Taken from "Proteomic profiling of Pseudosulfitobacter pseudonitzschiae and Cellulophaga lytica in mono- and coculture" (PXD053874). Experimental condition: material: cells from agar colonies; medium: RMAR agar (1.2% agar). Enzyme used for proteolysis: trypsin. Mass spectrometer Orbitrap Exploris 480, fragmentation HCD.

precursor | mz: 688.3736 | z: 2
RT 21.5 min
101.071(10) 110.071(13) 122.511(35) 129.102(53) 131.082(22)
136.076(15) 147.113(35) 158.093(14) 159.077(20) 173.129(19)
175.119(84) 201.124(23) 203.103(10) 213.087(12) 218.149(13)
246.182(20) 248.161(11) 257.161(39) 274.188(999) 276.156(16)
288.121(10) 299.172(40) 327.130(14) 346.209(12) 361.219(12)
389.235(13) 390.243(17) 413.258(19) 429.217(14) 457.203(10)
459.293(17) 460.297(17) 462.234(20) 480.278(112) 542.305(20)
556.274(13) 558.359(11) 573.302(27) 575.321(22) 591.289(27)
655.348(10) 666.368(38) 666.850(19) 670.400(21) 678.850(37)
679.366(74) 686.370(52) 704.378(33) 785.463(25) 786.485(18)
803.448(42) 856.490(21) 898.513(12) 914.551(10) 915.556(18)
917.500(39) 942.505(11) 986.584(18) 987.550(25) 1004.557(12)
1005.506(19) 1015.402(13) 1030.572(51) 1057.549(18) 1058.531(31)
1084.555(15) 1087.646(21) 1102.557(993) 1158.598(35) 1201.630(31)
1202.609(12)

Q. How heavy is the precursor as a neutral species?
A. Mass (neutral) 1374.733 Da, computed as (m/z − 1.00728) × 2.

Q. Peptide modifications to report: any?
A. No modifications to list.

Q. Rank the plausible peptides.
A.
* VTTDRVIAMDVR (0.99)

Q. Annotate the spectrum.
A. 158.093 y1-NH3, 173.129 a2, 175.119 y1, 201.124 b2, 203.103 internal TT, 257.161 y2-NH3, 274.188 y2, 480.278 y8^2+, 556.274 b5-NH3, 573.302 b5, 591.289 y5, 655.348 b6-NH3, 679.366 prec-H2O^2+, 686.370 y6-H2O, 704.378 y6, 803.448 y7, 856.490 b8, 1057.549 y9-NH3, 1084.555 b10-H2O, 1102.557 b10, 1158.598 y10-NH3, 1201.630 b11
Probable second peptide in the scan: SAETAQNLVIQAK/2 at m/z 686.88, with 147.113 y1, 159.077 b2, 218.149 y2, 288.121 b3, 346.209 y3, 459.293 y4, 558.359 y5